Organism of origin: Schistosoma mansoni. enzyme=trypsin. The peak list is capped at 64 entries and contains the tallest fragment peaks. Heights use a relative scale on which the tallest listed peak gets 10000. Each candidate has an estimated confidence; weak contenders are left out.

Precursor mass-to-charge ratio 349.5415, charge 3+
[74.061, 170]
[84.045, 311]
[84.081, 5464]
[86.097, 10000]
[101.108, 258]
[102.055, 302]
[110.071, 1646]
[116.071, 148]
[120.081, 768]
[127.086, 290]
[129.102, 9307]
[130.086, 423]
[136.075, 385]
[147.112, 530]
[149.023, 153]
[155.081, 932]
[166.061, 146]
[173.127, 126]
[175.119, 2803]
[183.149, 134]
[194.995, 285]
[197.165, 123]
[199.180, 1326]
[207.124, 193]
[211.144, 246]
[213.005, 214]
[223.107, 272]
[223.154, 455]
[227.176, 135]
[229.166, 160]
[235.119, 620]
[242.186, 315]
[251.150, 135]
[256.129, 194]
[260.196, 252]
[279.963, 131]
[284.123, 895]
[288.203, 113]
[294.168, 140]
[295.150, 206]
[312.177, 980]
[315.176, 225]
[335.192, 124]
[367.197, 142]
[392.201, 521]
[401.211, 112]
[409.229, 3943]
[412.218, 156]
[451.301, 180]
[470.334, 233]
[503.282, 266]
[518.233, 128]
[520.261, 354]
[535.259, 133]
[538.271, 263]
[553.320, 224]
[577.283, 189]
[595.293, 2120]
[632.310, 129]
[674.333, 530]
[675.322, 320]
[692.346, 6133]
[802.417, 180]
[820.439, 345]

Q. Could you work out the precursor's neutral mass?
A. 1045.603 Da, from (m/z − 1.00728) × 3.

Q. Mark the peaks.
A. 175.119 is y1, 312.177 is y2, 409.229 is y3, 538.271 is y4, 595.293 is y5, 692.346 is y6, 820.439 is y7, 227.176 is b2, 294.168 is y2-H2O, 295.150 is y2-NH3, 392.201 is y3-NH3, 520.261 is y4-H2O, 577.283 is y5-H2O, 674.333 is y6-H2O, 675.322 is y6-NH3, 199.180 is a2, 127.086 is int(PG-CO), 155.081 is int(PG), 207.124 is int(PH-CO), 235.119 is int(PH), 242.186 is int(LK), 284.123 is int(PGE), 412.218 is int(KPGE), 518.233 is int(PGEPH), 84.045 is immonium E-H2O, 84.081 is immonium K-NH3, 86.097 is immonium L/I, 101.108 is immonium K, 102.055 is immonium E, 110.071 is immonium H

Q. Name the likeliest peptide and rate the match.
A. LLKPGEPHR
Certainty: 0.99